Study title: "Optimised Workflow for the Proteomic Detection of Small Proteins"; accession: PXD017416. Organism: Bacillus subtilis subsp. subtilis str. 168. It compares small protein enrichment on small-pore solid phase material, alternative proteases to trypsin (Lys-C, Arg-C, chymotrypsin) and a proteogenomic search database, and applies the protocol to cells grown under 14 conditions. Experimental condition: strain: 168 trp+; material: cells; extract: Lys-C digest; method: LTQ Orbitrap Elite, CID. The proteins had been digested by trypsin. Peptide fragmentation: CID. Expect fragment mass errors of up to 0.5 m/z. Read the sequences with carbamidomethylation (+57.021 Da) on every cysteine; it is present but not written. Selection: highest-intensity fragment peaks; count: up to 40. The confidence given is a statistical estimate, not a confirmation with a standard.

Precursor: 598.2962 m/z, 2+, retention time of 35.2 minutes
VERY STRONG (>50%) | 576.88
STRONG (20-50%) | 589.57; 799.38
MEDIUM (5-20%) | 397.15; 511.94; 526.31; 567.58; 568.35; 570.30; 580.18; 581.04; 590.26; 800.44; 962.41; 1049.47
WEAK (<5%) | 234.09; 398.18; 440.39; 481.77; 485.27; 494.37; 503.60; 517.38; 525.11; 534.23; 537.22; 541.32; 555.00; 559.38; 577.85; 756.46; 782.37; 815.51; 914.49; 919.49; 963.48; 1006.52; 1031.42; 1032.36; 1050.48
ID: (carb)-THVRFDYSK 0.90
Modifications: carbamylation on the N-terminus | Molecular formula: C53H78N16O16 | Theoretical neutral mass: 1194.5782 Da | Bond coverage: 7 of 8 | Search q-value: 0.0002 | From protein: Glucose-6-phosphate isomerase (pgi, P80860) | Location: 2-10 | Organism: Bacillus subtilis | Observed mass: 1194.578 Da
Fragment annotation:
- y2+, 234.09
- y3+, 397.15
- y3+ 13C, 398.18
- y8++, 526.31
- b4+, 537.22
- precursor-H2O++, 589.57
- precursor-NH3++, 590.26
- b6-NH3+, 782.37
- b6+, 799.38
- b6+ 13C, 800.44
- y6+, 815.51
- y7+, 914.49
- b7+, 962.41
- b7+ 13C, 963.48
- b8-H2O+, 1031.42
- b8-NH3+, 1032.36
- b8+, 1049.47
- b8+ 13C, 1050.48